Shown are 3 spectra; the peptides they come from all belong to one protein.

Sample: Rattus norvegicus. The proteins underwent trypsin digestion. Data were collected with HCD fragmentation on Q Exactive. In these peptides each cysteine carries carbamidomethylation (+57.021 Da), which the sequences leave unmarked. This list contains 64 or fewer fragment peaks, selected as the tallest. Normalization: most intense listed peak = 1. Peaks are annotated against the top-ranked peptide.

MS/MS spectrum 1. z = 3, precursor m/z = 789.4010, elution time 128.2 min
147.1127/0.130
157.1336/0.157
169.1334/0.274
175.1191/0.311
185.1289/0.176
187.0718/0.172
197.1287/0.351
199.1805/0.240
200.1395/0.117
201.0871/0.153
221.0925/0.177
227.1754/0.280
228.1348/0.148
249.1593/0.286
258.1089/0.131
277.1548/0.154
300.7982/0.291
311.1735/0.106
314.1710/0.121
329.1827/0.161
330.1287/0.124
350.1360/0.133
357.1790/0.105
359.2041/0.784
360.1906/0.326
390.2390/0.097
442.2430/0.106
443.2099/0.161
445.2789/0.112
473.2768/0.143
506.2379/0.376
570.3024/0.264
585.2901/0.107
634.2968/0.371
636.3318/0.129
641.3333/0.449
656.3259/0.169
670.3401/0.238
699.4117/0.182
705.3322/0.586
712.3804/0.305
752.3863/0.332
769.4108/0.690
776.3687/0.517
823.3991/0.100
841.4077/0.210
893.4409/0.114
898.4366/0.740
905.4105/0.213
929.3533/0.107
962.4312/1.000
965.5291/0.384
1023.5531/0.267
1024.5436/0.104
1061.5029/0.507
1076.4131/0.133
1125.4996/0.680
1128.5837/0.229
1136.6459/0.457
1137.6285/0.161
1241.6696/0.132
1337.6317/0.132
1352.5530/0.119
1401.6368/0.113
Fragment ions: 175.1191 [y1 +R], 359.2041 [y3 +PS], 506.2379 [y4 +M(ox)], 634.2968 [y5 +Q], 705.3322 [y6 +A], 776.3687 [y7 +A], 905.4105 [y8 +E], 962.4312 [y9 +G], 1125.4996 [y10 +Y], 1401.6368 [y12 +YL], 185.1289 [b2 +LA], 314.1710 [b3 +E], 443.2099 [b4 +E], 670.3401 [b6 +LN], 769.4108 [b7 +V], 965.5291 [b9 +PV], 1128.5837 [b10 +Y], 1241.6696 [b11 +L], 442.2430 [y4-CH4SO], 570.3024 [y5-CH4SO], 641.3333 [y6-CH4SO], 898.4366 [y9-CH4SO], 1061.5029 [y10-CH4SO], 752.3863 [b7-NH3], 157.1336 [a2], 169.1334 [int. VP-CO], 187.0718 [int. GE], 197.1287 [int. VP], 200.1395 [int. LN-CO], 201.0871 [int. AE], 221.0925 [int. YG], 228.1348 [int. LN], 249.1593 [int. YL-CO], 258.1089 [int. GEA], 277.1548 [int. YL], 311.1735 [int. NVP], 330.1287 [int. AEE], 350.1360 [int. YGE], 357.1790 [int. ELN], 360.1906 [int. PVY], 473.2768 [int. PVYL]
Best match: LAEELNVPVYLYGEAAQM(ox)PSR
Confidence: probable, 90%

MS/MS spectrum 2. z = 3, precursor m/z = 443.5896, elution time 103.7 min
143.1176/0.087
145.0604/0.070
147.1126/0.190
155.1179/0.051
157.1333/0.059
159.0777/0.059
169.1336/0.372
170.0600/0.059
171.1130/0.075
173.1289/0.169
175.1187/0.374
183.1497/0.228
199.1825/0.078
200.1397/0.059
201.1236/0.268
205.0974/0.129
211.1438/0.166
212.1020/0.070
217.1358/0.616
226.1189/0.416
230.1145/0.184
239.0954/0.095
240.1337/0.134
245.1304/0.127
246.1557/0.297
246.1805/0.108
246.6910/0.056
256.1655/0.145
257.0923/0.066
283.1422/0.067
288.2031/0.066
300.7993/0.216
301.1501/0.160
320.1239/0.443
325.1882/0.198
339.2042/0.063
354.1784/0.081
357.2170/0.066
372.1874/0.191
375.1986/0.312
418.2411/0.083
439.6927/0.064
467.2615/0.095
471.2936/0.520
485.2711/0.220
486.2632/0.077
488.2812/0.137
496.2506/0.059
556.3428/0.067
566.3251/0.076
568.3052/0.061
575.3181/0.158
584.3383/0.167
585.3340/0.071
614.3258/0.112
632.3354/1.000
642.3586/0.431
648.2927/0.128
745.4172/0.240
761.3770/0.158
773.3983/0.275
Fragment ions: 175.1187 [y1 +R], 246.1557 [y2 +A], 375.1986 [y3 +E], 488.2812 [y4 +L], 575.3181 [y5 +S], 632.3354 [y6 +G], 745.4172 [y7 +L], 230.1145 [b2 +TQ], 301.1501 [b3 +A], 372.1874 [b4 +A], 485.2711 [b5 +L], 584.3383 [b6 +V], 614.3258 [y6-H2O], 212.1020 [b2-H2O], 283.1422 [b3-H2O], 354.1784 [b4-H2O], 467.2615 [b5-H2O], 566.3251 [b6-H2O], 556.3428 [a6], 256.1655 [int. AAL]
Best match: TQAALVLGSLEAR
Confidence: confident, 99%

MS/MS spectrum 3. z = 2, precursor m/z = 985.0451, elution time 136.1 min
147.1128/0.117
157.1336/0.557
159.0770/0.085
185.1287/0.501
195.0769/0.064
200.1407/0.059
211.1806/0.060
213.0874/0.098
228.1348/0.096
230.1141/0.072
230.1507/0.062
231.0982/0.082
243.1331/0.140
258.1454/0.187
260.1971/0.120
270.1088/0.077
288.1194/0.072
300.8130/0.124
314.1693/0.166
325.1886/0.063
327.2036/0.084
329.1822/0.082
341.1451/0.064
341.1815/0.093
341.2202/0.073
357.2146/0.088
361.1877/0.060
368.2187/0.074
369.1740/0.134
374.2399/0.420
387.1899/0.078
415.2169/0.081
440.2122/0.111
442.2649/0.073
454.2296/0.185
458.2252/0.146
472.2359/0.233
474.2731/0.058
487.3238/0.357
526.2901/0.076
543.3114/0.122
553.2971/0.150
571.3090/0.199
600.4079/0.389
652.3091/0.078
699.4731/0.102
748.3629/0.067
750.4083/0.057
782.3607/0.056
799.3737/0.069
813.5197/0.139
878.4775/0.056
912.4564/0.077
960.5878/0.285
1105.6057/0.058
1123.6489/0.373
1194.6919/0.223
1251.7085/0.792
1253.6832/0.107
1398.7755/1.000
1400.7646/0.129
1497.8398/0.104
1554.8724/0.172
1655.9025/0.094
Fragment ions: 147.1128 [y1 +K], 260.1971 [y2 +L], 374.2399 [y3 +N], 487.3238 [y4 +I], 600.4079 [y5 +L], 699.4731 [y6 +V], 813.5197 [y7 +N], 960.5878 [y8 +F], 1123.6489 [y9 +Y], 1194.6919 [y10 +A], 1251.7085 [y11 +G], 1398.7755 [y12 +F], 1497.8398 [y13 +V], 1554.8724 [y14 +G], 1655.9025 [y15 +T], 185.1287 [b2 +AL], 314.1693 [b3 +E], 415.2169 [b4 +T], 472.2359 [b5 +G], 571.3090 [b6 +V], 357.2146 [y3-NH3], 454.2296 [b5-H2O], 553.2971 [b6-H2O], 157.1336 [a2], 543.3114 [a6], 159.0770 [int. TG], 200.1407 [int. IN-CO], 213.0874 [int. ET-H2O], 228.1348 [int. IN], 231.0982 [int. ET], 243.1331 [int. LE], 258.1454 [int. TGV], 270.1088 [int. ETG-H2O], 288.1194 [int. ETG], 327.2036 [int. NVL], 341.2202 [int. LIN], 361.1877 [int. FNV], 387.1899 [int. ETGV], 474.2731 [int. FNVL]
Best match: ALETGVFGAYFNVLINLK
Confidence: confident, 99%

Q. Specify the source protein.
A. Formimidoyltransferase-cyclodeaminase (Ftcd, O88618).

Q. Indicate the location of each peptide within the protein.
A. LAEELNVPVYLYGEAAQMPSR (115-135), ALETGVFGAYFNVLINLK (486-503), TQAALVLGSLEAR (527-539).

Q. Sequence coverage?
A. 10%, that is 52 of 541 residues.